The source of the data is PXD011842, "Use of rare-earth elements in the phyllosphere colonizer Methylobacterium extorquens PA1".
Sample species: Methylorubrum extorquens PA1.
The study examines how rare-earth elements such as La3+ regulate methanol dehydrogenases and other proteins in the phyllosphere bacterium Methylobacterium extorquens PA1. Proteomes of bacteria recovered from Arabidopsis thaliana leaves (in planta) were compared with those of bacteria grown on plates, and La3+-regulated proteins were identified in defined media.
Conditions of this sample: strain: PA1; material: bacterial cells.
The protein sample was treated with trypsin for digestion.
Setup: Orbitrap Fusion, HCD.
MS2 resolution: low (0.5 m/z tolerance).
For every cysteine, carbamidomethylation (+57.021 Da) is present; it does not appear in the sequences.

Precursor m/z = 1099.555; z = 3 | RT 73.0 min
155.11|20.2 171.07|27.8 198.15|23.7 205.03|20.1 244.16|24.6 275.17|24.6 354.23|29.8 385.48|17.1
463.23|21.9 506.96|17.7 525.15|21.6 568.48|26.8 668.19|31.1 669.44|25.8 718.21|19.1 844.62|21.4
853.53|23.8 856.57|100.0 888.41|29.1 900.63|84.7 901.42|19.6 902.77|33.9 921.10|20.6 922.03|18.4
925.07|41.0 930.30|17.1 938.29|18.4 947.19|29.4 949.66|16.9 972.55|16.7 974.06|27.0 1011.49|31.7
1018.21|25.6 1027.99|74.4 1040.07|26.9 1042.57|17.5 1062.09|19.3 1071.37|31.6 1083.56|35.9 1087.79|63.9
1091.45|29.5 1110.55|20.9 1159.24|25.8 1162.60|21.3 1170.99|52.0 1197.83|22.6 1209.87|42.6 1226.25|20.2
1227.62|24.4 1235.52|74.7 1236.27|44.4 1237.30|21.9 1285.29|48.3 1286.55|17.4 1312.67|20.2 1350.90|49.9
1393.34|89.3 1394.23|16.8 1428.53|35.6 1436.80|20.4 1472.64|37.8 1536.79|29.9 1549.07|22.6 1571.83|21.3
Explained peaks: [(856.57, "y16++"), (1393.34, "y27++"), (1235.52, "y24++"), (1027.99, "y20++"), (1170.99, "y23++"), (1350.90, "b28++"), (1285.29, "y25++"), (1472.64, "y29++"), (1428.53, "y28++"), (1071.37, "y21++"), (668.19, "y6+"), (354.23, "b4+"), (198.15, "a3+"), (1571.83, "y31++"), (155.11, "b2+"), (1062.09, "y21-H2O++"), (938.29, "b10-H2O+"), (949.66, "y18++")]
Peptide call: GPAQSASEVEQ[+0.9840]ASGVSVFRPDGSTAPDAPVIIR [30%]
Measured neutral mass: 3295.643 Da